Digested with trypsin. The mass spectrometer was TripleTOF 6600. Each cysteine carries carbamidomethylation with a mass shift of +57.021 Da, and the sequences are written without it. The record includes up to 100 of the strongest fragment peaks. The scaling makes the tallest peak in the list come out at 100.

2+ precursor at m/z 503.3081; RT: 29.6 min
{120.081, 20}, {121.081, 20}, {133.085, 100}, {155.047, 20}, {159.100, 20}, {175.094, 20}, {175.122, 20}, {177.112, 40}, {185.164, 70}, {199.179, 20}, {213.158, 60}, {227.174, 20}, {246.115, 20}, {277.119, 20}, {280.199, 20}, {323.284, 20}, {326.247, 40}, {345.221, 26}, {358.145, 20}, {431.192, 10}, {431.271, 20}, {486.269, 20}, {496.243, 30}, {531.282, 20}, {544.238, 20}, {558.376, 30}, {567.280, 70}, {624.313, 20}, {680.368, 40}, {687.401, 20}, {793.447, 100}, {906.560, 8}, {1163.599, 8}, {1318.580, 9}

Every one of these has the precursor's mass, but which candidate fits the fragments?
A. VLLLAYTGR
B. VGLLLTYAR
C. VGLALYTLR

Option A.

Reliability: 0.99
Identified fragments: 175.12 [y1], 185.16 [a2], 199.18 [LL-28 internal], 213.16 [b2], 227.17 [LL internal], 326.25 [b3], 496.24 [y4], 567.28 [y5], 680.37 [y6], 793.45 [y7]